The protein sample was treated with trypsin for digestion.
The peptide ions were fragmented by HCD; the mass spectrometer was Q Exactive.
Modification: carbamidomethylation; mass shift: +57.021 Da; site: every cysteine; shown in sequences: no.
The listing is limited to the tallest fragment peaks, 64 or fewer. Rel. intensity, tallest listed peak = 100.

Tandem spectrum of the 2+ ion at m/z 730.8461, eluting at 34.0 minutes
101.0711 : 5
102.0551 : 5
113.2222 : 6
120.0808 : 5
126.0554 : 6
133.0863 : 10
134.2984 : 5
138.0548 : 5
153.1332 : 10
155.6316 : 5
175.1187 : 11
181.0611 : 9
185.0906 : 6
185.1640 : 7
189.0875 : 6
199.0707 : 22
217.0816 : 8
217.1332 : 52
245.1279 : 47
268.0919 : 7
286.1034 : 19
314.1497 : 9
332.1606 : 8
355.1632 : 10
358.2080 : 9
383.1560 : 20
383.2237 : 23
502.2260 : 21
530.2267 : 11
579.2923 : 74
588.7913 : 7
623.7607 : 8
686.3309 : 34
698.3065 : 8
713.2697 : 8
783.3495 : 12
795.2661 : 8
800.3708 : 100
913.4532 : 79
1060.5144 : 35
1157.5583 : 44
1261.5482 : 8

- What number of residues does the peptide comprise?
  13 residues in total.

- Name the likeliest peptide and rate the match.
    ESSPFINSTDTEK(+6)	0.99

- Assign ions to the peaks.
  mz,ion
102.0551,a1+
120.0808,immonium F
153.1332,y1+
185.0906,int SP
189.0875,a2+
199.0707,b2-H2O+
217.0816,b2+
217.1332,int PF-CO
245.1279,int PF
286.1034,b3-H2O+
314.1497,int SPF-H2O
332.1606,int SPF
383.1560,b4-H2O+
383.2237,y3+
530.2267,b5-H2O+
579.2923,y10++
686.3309,y6+
783.3495,y7-NH3+
800.3708,y7+
913.4532,y8+
1060.5144,y9+
1157.5583,y10+

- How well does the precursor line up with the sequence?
  Compared with the calculated m/z (730.8460), the error amounts to +0.2 ppm.

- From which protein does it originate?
  Solute carrier family 12 member 5 (Slc12a5, Q91V14), residues 47 to 59.

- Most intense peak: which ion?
  That peak, m/z 800.3708, is y7+: the last 7 residues (NSTDTEK), charge 1+.

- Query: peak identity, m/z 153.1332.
  The peak at m/z 153.1332 comes from y1+, that is, the last residue (K), charge 1+.